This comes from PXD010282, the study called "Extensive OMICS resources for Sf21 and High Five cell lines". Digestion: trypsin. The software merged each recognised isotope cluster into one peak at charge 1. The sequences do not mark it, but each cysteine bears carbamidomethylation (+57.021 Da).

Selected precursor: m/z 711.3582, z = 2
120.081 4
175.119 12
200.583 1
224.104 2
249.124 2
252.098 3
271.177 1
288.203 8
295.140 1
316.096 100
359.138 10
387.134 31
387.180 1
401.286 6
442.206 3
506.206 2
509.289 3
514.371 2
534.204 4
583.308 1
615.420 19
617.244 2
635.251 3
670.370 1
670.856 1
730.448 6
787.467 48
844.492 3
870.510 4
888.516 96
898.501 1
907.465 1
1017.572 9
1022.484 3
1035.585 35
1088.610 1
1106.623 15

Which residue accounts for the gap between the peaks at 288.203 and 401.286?
The gap comes to 113.083. The residue that fits is leucine or isoleucine (L/I), residue mass 113.084.

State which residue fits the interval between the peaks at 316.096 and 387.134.
The residue matching the gap of 71.038 is alanine (A), residue mass 71.037.

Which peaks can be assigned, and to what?
y1 (175.119); y2 (288.203); y3 (401.286); y4 (514.371); y5 (615.420); y6 (730.448); y7 (787.467); y8 (888.516); y9 (1035.585); y10 (1106.623); b3 (316.096); b4 (387.134); b5 (534.204); b6 (635.251); y2-NH3 (271.177); y8-H2O (870.510); y9-H2O (1017.572); y9-H2O(2+) (509.289); y10-H2O (1088.610); b3-CH4SO (252.098); b6-H2O (617.244); a4 (359.138); a5 (506.206); int FT (249.124); F immonium (120.081)

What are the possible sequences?
(pyro)-QGM(ox)AFTGDTLLIR (99%)

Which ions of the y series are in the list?
y1, y2, y3, y4, y5, y6, y7, y8, y9 and y10.